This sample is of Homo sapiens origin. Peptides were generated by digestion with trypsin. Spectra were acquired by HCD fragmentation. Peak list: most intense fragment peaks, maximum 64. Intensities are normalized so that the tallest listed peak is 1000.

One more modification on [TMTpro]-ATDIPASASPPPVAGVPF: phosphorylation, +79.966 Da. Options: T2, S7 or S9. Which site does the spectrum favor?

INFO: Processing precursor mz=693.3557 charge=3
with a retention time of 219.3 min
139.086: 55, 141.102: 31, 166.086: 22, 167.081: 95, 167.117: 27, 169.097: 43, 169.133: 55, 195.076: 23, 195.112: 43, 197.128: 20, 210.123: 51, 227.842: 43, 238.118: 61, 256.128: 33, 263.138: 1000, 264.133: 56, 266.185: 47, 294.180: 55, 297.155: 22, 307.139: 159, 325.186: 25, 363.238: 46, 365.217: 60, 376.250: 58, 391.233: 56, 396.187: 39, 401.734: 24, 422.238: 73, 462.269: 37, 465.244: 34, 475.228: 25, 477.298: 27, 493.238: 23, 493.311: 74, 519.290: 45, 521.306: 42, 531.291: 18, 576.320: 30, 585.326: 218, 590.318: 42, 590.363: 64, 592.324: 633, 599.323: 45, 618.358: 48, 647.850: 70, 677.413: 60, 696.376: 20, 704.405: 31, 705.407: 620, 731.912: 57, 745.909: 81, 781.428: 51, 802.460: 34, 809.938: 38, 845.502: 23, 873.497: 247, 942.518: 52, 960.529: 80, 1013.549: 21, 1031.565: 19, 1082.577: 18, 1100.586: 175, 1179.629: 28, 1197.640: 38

Compatible with b7 at 960.529 and b8 at 1031.565: S9. Not compatible: S7. With the modification on S9 there is a fit to b3 at 592.324, b4 at 705.407 and b6 at 873.497; with it on T2 there is not. The site is S9: [TMTpro]-ATDIPASAS[Phospho]PPPVAGVPF.

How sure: 99%
Explained peaks:
* 141.10 = PA-CO internal
* 166.09 = y1
* 167.12 = PP-CO internal
* 169.10 = PA internal
* 169.13 = PV-CO internal
* 195.11 = PP internal
* 197.13 = PV internal
* 238.12 = PAS-H2O internal
* 256.13 = PAS internal
* 263.14 = y2
* 294.18 = PPV internal
* 325.19 = PVAG internal
* 365.22 = PPVA internal
* 376.25 = b1
* 391.23 = PPPV internal
* 422.24 = PPVAG internal
* 462.27 = PPPVA internal
* 477.30 = b2
* 519.29 = PPPVAG internal
* 521.31 = PPVAGV internal
* 592.32 = b3
* 677.41 = a4
* 705.41 = b4
* 802.46 = b5
* 845.50 = a6
* 873.50 = b6
* 942.52 = b7-H2O
* 960.53 = b7
* 1013.55 = b8-H2O
* 1031.57 = b8
* 1100.59 = b9-H3PO4
* 1197.64 = b10-H3PO4